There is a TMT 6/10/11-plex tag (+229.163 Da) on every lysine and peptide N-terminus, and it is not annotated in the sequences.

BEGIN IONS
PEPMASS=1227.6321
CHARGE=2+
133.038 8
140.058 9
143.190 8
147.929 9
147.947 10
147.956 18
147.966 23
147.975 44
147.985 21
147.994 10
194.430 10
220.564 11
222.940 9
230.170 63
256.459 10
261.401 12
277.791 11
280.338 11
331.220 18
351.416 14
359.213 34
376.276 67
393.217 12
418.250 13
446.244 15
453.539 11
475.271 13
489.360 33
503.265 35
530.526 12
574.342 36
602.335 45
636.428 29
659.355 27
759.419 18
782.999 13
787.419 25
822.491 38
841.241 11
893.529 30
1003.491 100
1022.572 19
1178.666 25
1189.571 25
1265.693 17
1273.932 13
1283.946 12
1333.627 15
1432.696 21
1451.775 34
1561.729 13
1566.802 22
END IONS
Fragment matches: {"y1": 376.276, "y2": 489.360, "y3": 636.428, "y5": 822.491, "y6": 893.529, "y7": 1022.572, "y9": 1178.666, "y10": 1265.693, "y11": 1451.775, "y12": 1566.802, "b1": 359.213, "b2": 446.244, "b3": 503.265, "b4": 602.335, "b5": 659.355, "b6": 787.419, "b8": 1003.491, "b9": 1189.571, "b11": 1333.627, "b12": 1432.696, "b13": 1561.729, "a1": 331.220, "a2": 418.250, "a3": 475.271, "a4": 574.342, "a6": 759.419, "intact tag": 230.170}
Match: ESGVGQTDWSGVEAGEFLK
Estimated probability: 99%
PTMs: only the fixed ones
Calculated mass: 2453.2480 Da
Error: +0.7 ppm
Matched intensity: 72%
Cleavages seen: 17 of 18
Neutral mass: 2453.250 Da
Residues the ladder does not order: G15-E16

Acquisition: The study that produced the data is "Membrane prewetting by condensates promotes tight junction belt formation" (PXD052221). The sample analysed here came from Canis lupus familiaris. Sample conditions: strain: MDCK-II. Proteins were proteolysed with trypsin. Acquired on Orbitrap Fusion Lumos.